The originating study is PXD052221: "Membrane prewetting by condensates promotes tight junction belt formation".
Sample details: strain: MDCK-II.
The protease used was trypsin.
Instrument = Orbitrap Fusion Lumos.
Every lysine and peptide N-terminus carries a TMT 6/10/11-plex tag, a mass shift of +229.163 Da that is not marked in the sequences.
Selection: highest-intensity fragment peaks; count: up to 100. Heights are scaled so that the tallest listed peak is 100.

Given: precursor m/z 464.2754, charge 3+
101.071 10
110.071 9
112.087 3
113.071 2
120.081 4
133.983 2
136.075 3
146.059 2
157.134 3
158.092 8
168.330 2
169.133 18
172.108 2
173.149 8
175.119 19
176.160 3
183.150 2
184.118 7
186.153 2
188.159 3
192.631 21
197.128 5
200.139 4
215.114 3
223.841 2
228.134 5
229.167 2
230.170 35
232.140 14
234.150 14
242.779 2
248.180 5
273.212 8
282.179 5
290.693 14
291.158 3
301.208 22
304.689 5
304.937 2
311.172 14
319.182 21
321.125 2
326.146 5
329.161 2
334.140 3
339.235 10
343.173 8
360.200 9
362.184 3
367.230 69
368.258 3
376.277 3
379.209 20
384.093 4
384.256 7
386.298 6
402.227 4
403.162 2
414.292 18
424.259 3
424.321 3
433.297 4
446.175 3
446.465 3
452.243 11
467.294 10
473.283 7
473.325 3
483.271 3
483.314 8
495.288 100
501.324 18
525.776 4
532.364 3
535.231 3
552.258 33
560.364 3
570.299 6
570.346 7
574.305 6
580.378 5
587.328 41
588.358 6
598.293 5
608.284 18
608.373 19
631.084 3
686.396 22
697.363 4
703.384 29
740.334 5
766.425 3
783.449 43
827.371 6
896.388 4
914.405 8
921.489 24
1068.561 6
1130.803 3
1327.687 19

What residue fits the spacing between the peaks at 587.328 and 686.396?
Observed 99.068, residue mass 99.068, matched to valine (V).

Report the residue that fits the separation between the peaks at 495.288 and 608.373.
The spacing comes out at 113.085. That corresponds to leucine or isoleucine (L/I), residue mass 113.084.

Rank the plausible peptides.
HQLPVNINAR (very strong, 99%)

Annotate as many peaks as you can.
175.119: y1
360.200: y3
473.283: y4
587.328: y5
686.396: y6
783.449: y7
367.230: b1
184.118: b1^2
495.288: b2
608.373: b3
304.689: b3^2
158.092: y1-NH3
343.173: y3-NH3
570.299: y5-NH3
766.425: y7-NH3
339.235: a1
467.294: a2
580.378: a3
311.172: internal PVN
424.259: internal LPVN
101.071: Imm-Q
110.071: Imm-H
112.087: Imm-R-NH3
230.170: intact tag

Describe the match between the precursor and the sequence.
theoretical_mz=464.2754; error=0.0 ppm.

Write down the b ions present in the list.
b1, b2 and b3.

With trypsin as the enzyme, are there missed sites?
Zero.